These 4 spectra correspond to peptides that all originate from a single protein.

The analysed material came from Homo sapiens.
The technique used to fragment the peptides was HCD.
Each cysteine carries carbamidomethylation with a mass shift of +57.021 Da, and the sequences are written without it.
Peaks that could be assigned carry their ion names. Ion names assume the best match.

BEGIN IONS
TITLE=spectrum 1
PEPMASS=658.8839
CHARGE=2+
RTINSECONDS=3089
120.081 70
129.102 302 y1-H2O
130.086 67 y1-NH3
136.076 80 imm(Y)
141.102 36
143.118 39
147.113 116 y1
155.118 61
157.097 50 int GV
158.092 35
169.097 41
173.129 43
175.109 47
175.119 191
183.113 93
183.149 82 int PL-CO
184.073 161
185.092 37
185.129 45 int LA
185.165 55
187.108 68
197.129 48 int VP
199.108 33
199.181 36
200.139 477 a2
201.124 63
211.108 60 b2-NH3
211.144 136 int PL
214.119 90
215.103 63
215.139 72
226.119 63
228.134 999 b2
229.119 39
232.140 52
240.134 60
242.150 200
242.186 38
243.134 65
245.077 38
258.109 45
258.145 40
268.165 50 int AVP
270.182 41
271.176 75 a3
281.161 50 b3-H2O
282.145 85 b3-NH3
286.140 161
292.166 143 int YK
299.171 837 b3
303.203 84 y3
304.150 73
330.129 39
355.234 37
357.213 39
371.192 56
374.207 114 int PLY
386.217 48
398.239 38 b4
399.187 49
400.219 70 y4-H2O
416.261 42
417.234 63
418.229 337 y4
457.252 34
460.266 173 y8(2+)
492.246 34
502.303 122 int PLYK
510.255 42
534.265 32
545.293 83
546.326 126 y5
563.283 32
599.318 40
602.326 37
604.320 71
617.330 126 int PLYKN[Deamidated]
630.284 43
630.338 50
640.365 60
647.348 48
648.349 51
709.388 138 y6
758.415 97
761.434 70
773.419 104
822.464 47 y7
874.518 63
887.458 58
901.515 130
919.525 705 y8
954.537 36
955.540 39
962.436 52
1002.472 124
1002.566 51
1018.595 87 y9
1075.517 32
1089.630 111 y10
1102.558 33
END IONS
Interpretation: NLAVPLYKN[Deamidated]GVK
Certainty: 99%

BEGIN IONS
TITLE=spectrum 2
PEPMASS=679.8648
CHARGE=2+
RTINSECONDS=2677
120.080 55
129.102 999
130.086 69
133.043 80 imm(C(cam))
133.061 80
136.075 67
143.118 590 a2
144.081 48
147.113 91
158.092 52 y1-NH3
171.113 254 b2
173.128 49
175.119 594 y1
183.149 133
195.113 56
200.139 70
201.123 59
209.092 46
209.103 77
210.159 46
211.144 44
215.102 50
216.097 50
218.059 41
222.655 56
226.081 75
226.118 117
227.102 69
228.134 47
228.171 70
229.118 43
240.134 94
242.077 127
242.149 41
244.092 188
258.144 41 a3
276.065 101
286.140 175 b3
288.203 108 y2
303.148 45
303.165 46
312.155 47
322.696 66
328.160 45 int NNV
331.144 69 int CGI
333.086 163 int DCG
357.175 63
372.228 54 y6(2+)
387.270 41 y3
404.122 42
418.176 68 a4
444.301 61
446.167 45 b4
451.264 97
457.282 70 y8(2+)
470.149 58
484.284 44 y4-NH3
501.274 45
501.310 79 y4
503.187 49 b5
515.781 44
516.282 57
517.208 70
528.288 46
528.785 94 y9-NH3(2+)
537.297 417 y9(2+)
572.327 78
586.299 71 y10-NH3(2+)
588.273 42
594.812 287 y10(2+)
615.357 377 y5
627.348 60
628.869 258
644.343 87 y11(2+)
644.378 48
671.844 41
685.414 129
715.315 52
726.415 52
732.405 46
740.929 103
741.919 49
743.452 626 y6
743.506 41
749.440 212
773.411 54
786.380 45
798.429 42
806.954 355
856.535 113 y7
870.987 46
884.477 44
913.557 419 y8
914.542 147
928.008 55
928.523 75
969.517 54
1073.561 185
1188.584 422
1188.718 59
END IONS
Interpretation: AVDCGIKNNVIR
Certainty: 99%

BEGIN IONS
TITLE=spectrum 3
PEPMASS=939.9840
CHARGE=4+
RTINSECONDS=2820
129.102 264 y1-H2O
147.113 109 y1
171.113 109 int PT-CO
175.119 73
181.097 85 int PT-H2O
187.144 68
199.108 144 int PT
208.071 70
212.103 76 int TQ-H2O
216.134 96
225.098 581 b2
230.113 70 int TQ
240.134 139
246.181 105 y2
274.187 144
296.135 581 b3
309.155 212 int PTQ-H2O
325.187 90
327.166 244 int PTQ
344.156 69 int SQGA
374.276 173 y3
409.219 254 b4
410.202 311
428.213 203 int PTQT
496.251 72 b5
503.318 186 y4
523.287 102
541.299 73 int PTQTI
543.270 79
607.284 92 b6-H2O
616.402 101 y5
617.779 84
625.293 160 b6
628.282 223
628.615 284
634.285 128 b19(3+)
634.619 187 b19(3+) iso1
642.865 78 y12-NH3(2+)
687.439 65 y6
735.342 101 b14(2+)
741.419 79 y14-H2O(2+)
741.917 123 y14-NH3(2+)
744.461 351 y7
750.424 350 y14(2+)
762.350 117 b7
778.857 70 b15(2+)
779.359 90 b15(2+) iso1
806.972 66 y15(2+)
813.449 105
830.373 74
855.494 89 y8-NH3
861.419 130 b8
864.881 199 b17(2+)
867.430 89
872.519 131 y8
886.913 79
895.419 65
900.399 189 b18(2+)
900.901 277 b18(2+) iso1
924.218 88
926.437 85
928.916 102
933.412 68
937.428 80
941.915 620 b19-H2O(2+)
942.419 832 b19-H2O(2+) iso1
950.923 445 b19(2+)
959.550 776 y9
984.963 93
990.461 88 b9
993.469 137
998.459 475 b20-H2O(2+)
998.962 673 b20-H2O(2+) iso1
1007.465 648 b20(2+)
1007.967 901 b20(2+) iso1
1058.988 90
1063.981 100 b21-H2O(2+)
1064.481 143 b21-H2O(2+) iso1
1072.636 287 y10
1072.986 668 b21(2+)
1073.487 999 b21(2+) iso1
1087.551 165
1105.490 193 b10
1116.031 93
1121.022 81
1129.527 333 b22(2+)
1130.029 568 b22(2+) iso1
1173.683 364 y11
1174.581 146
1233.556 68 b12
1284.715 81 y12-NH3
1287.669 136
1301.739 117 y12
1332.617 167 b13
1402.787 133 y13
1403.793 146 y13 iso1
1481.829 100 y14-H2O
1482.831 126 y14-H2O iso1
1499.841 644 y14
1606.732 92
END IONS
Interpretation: SHAISEHVEDAGVHSGDATLMLPTQTISQGAIEKVK
Certainty: 99%

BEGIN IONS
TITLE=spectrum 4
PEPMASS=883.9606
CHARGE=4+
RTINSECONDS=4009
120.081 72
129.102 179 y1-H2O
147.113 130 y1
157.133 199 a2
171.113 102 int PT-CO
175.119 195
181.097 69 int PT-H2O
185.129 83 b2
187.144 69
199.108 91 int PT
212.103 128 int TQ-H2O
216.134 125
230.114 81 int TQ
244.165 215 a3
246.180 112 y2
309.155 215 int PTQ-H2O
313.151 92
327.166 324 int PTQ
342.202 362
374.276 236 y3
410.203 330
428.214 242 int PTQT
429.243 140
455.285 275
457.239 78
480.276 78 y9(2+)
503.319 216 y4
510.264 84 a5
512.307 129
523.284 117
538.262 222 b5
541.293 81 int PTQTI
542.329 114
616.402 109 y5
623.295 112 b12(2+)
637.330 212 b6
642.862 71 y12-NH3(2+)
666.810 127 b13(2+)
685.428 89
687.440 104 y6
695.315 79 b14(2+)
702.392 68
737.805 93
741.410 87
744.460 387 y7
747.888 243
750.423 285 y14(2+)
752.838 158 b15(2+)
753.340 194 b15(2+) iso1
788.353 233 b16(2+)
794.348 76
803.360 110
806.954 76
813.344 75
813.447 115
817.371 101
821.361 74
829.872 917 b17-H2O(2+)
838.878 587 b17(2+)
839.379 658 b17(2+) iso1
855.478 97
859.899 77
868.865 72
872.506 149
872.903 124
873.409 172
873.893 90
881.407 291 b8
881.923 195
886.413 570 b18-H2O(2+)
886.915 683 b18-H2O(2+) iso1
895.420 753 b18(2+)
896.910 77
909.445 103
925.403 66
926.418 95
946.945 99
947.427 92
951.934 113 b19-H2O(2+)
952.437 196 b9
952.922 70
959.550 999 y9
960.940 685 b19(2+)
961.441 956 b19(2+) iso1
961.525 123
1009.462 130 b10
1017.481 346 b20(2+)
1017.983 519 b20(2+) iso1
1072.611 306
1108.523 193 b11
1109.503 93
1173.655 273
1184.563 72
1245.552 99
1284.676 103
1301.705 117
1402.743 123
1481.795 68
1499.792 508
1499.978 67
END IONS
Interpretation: AISEHVEDAGVHSGDATLMLPTQTISQGAIEKVK
Certainty: 99%

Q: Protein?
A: Carbamoyl-phosphate synthase [ammonia], mitochondrial (CPS1, P31327).

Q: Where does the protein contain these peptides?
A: AVDCGIKNNVIR (222-233), NLAVPLYKNGVK (1063-1074), SHAISEHVEDAGVHSGDATLMLPTQTISQGAIEKVK (1189-1224), AISEHVEDAGVHSGDATLMLPTQTISQGAIEKVK (1191-1224).

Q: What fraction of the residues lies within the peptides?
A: 4% (60 of 1500 residues).